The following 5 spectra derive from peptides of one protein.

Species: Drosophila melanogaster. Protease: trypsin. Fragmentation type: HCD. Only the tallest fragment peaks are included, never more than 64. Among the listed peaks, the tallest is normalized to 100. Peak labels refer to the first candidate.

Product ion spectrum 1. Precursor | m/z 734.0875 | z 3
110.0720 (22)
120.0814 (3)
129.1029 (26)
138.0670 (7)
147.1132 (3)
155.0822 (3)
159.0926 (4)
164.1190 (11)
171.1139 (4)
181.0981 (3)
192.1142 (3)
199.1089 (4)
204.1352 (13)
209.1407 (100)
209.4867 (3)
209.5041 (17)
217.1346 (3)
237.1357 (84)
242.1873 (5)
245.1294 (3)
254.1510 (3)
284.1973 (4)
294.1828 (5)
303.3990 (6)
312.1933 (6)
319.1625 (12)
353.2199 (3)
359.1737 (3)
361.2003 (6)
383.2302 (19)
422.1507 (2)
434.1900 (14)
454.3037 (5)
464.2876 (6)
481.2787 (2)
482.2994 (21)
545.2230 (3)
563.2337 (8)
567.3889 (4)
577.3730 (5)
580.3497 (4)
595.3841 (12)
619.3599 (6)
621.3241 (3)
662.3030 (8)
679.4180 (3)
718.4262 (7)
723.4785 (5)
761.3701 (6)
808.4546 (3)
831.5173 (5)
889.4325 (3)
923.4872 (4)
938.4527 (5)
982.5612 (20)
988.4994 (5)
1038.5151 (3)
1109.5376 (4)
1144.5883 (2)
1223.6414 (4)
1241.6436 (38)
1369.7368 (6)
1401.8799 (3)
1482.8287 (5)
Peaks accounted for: 147.1132 -> y1 +K, 204.1352 -> y2 +G, 319.1625 -> y3 +D, 434.1900 -> y4 +N(deam), 563.2337 -> y5 +E, 662.3030 -> y6 +V, 761.3701 -> y7 +V, 889.4325 -> y8 +Q, 988.4994 -> y9 +V, 1144.5883 -> y11 +GV, 1241.6436 -> y12 +P, 621.3241 -> y12²⁺, 1369.7368 -> y13 +K, 1482.8287 -> y14 +L, 982.5612 -> y19²⁺, 237.1357 -> b2 +HV, 619.3599 -> b6, 718.4262 -> b7 +V, 831.5173 -> b8 +L, 129.1029 -> y1-H2O, 545.2230 -> y5-H2O, 1223.6414 -> y12-H2O, 209.1407 -> a2, 155.0822 -> internal PG, 171.1139 -> internal AV, 181.0981 -> internal PT-H2O, 199.1089 -> internal PT, 242.1873 -> internal LK, 254.1510 -> internal PGV, 284.1973 -> internal LAV, 294.1828 -> internal PTL-H2O, 312.1933 -> internal PTL, 353.2199 -> internal PGVV, 383.2302 -> internal PTLA, 481.2787 -> internal PGVVQ, 482.2994 -> internal PTLAV, 580.3497 -> internal PGVVQV, 595.3841 -> internal PTLAVL, 110.0720 -> imm H
ID: HVPTLAVLKPGVVQVVEN(deam)DGK
Confidence: 0.99

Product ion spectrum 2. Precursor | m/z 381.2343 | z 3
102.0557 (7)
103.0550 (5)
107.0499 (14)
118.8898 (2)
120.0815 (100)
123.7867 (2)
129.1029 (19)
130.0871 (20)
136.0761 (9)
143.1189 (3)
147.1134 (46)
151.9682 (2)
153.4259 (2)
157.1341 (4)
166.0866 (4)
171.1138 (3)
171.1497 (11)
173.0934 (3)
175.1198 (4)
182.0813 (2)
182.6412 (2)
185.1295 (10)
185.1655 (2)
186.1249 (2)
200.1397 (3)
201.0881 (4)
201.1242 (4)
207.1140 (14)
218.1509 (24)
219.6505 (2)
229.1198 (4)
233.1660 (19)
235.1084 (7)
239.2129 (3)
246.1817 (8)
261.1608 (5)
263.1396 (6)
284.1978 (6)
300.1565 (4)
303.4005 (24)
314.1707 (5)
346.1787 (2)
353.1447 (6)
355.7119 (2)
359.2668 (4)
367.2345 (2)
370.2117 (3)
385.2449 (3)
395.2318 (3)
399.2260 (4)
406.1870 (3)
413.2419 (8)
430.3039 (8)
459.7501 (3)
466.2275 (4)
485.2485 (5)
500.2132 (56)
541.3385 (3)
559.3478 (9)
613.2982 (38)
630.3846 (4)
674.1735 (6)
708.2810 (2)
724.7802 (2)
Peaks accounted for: 147.1134 -> y1 +K, 246.1817 -> y2 +V, 359.2668 -> y3 +L, 430.3039 -> y4 +A, 559.3478 -> y5 +E, 630.3846 -> y6 +A, 185.1295 -> b2 +IA, 284.1978 -> b3 +V, 413.2419 -> b4 +E, 129.1029 -> y1-H2O, 130.0871 -> y1-NH3, 541.3385 -> y5-H2O, 395.2318 -> b4-H2O, 157.1341 -> a2, 385.2449 -> a4, 300.1565 -> internal AVE, 314.1707 -> internal EAL, 399.2260 -> internal AVEV, 102.0557 -> imm E
ID: IAVEVAEALVK
Confidence: 0.99

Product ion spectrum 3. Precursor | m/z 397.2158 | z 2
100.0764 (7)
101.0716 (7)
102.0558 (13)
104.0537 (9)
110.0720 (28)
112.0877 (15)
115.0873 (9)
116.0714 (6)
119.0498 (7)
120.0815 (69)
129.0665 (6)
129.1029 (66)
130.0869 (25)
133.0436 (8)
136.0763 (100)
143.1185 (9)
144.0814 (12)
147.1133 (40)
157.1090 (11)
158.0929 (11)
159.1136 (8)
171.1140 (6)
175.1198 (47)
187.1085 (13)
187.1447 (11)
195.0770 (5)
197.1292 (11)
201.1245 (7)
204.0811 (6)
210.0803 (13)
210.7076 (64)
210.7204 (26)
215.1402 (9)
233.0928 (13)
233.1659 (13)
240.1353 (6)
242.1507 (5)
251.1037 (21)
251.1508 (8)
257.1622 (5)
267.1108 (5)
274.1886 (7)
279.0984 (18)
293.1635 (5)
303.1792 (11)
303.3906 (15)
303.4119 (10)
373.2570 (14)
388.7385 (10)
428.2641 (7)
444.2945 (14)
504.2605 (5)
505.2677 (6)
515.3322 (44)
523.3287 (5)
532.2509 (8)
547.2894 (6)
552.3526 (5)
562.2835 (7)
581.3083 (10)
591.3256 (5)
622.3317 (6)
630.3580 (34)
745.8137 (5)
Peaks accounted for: 175.1198 -> y1 +R, 274.1886 -> y2 +V, 373.2570 -> y3 +V, 444.2945 -> y4 +A, 515.3322 -> y5 +A, 630.3580 -> y6 +D, 279.0984 -> b2 +YD, 157.1090 -> y1-H2O, 158.0929 -> y1-NH3, 257.1622 -> y2-NH3, 251.1037 -> a2, 242.1507 -> internal AAV, 112.0877 -> imm R-NH3, 136.0763 -> imm Y
ID: YDAAVVR
Confidence: 0.99

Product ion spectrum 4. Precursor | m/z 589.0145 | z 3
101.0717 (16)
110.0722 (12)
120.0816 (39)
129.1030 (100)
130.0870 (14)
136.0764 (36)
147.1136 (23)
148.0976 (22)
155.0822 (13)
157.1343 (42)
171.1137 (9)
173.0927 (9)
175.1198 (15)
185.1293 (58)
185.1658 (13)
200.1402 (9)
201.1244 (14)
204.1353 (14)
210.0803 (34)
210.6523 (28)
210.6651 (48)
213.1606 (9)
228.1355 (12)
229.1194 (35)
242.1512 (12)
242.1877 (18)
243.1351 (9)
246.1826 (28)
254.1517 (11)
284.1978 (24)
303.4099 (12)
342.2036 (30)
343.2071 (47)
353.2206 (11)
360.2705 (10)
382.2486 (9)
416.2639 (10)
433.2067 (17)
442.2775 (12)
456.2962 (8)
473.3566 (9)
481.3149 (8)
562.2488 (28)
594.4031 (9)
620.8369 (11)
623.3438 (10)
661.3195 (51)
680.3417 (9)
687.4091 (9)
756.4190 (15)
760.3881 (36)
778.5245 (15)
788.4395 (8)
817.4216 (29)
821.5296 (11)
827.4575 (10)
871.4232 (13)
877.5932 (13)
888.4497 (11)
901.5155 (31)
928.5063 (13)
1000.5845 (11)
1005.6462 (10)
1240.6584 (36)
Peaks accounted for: 147.1136 -> y1 +K, 204.1353 -> y2 +G, 433.2067 -> y4 +ND, 562.2488 -> y5 +E, 661.3195 -> y6 +V, 760.3881 -> y7 +V, 888.4497 -> y8 +Q, 1240.6584 -> y12, 620.8369 -> y12²⁺, 185.1293 -> b2 +LA, 284.1978 -> b3 +V, 778.5245 -> b8, 877.5932 -> b9 +V, 1005.6462 -> b10 +Q, 129.1030 -> y1-H2O, 130.0870 -> y1-NH3, 871.4232 -> y8-NH3, 157.1343 -> a2, 254.1517 -> internal PGV, 353.2206 -> internal PGVV, 382.2486 -> internal KPGV, 101.0717 -> imm Q
ID: LAVLKPGVVQVVENDGK
Confidence: 0.99

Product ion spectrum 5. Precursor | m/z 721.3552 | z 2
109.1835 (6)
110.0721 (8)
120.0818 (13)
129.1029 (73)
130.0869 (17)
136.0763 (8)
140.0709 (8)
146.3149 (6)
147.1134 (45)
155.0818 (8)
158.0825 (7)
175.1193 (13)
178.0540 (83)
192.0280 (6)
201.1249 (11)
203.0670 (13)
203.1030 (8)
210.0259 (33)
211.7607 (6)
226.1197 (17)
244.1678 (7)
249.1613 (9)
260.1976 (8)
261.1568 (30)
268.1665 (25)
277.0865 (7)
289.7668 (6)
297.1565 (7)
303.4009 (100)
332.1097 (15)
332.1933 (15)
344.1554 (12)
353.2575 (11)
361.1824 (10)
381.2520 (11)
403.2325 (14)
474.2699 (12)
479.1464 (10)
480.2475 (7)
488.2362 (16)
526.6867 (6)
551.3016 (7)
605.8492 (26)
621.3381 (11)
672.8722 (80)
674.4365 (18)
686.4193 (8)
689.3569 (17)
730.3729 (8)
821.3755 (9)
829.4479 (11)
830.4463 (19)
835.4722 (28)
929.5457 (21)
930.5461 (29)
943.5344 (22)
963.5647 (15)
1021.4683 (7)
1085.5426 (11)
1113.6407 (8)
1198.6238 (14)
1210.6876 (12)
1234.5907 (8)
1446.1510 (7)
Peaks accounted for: 147.1134 -> y1 +K, 261.1568 -> y2 +N, 332.1933 -> y3 +A, 403.2325 -> y4 +A, 474.2699 -> y5 +A, 621.3381 -> y6 +F, 835.4722 -> y8 +LT, 963.5647 -> y9 +K, 203.0670 -> b2 +SD, 332.1097 -> b3 +E, 479.1464 -> b4 +M(ox), 821.3755 -> b7 +KLT, 129.1029 -> y1-H2O, 130.0869 -> y1-NH3, 1021.4683 -> b9-H2O, 689.3569 -> p-CH4SO²⁺, 120.0818 -> imm F
ID: SDEM(ox)KLTFAAANK
Confidence: 0.99

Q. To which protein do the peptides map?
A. ATP synthase F(1) complex subunit delta, mitochondrial (ATPsyndelta, Q9W2X6).

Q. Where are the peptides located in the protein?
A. SDEMKLTFAAANK (24-36), YDAAVVR (39-45), HVPTLAVLKPGVVQVVENDGK (62-82), LAVLKPGVVQVVENDGK (66-82), IAVEVAEALVK (144-154).

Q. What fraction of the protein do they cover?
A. In residues: 52 of 157, or 33%.